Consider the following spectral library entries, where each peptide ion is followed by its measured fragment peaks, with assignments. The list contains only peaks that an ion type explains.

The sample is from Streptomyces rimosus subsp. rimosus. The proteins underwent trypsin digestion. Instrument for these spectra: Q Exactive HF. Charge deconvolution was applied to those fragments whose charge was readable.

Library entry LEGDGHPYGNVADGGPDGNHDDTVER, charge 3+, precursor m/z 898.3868
215.139 59 a2
243.134 52 b2
304.163 49 y2
367.138 62 int(NHD)
432.189 67 int(PYGN)
504.281 187 y4
581.270 429 a6
591.257 58 b6-H2O
609.264 624 b6
619.311 162 y5
676.287 61 y13-NH3 2+
734.334 167 y6
742.307 60 y14 2+
869.383 53 b8
871.394 347 y7
985.437 67 y8
1025.431 93 y9-NH3
1033.957 60 y20-H2O 2+
1040.449 158 b10
1042.459 361 y9
1254.542 436 y11
1311.562 169 y12
1325.583 125 b13
1368.582 754 y13
1439.626 126 b15
1483.622 131 y14
1554.654 241 y15
1651.710 48 b17
1824.774 84 y18
2067.877 213 y20-NH3
2084.887 999 y20
Match confidence: confident